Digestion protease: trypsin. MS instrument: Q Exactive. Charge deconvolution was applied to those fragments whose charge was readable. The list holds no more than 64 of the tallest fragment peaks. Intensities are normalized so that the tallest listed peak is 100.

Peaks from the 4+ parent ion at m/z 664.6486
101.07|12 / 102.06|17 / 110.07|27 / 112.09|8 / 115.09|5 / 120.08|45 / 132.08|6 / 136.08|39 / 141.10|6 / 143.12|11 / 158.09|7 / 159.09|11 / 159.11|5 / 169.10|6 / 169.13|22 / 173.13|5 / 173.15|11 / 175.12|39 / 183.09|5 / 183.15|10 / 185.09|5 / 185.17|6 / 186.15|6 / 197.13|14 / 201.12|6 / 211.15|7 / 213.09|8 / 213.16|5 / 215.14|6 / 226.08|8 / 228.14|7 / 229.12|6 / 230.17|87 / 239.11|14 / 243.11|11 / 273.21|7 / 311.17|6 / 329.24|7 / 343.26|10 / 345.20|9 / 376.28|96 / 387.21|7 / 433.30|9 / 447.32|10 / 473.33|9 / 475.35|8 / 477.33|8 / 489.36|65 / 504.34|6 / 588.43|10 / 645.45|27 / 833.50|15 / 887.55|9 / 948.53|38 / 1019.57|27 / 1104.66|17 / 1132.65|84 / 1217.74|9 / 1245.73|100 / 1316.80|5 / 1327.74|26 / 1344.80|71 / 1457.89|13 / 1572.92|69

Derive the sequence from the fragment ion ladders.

Converting the precursor at m/z 664.6486 (4+) to neutral mass gives 2654.565 Da.

Starting from water plus a proton (19.018), the y series reads from the C-terminus:
y1 376.28: +357.26 = K(+229.16)
y2 489.36: +113.08 = L/I
y3 588.43: +99.07 = V
y4 645.45: +57.02 = G
y6 887.55: +242.10 = a gap consistent with N + Q
Last y -> MH+ (whole peptide): 1768.02 = residues not identified by this step

b series, reading in from the N-terminus, initial value a proton (1.007):
b(n) 833.50: +832.49 = residues not identified by this step
b(n) 948.53: +115.03 = D
b(n) 1019.57: +71.04 = A
b(n) 1132.65: +113.08 = L/I
b(n) 1245.73: +113.08 = L/I
b(n) 1344.80: +99.07 = V
b(n) 1457.89: +113.09 = L/I
b(n) 1572.92: +115.03 = D

From b 1572.92, y 887.55 and the neutral mass: 196.11 = a gap consistent with P + V

Result: {832.49}DALLVLD{196.11}{242.10}GVLK(+229.16), incomplete where a mass is shown. Read L as L or I.

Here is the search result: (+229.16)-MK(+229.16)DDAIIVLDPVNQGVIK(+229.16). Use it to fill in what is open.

832.49: (+229.16)-MK(+229.16)D, 832.488 by calculation
196.11: PV, 196.121 by calculation
242.10: NQ, 242.102 by calculation
The whole peptide comes to 2654.565 Da, against 2654.565 measured.

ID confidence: high
Peaks accounted for:
m/z 376.28: y1
m/z 489.36: y2
m/z 588.43: y3
m/z 645.45: y4
m/z 887.55: y6
m/z 833.50: b3
m/z 948.53: b4
m/z 1019.57: b5
m/z 1132.65: b6
m/z 1245.73: b7
m/z 1344.80: b8
m/z 1457.89: b9
m/z 1572.92: b10
m/z 1104.66: a6
m/z 1217.74: a7
m/z 1316.80: a8
m/z 169.13: PV-CO internal
m/z 185.09: DP-CO internal
m/z 185.17: IV-CO internal
m/z 197.13: PV internal
m/z 201.12: LD-CO internal
m/z 213.09: DP internal
m/z 213.16: IV internal
m/z 229.12: LD internal
m/z 243.11: NQ internal
m/z 311.17: PVN internal
m/z 101.07: Imm-Q
m/z 230.17: cleaved tag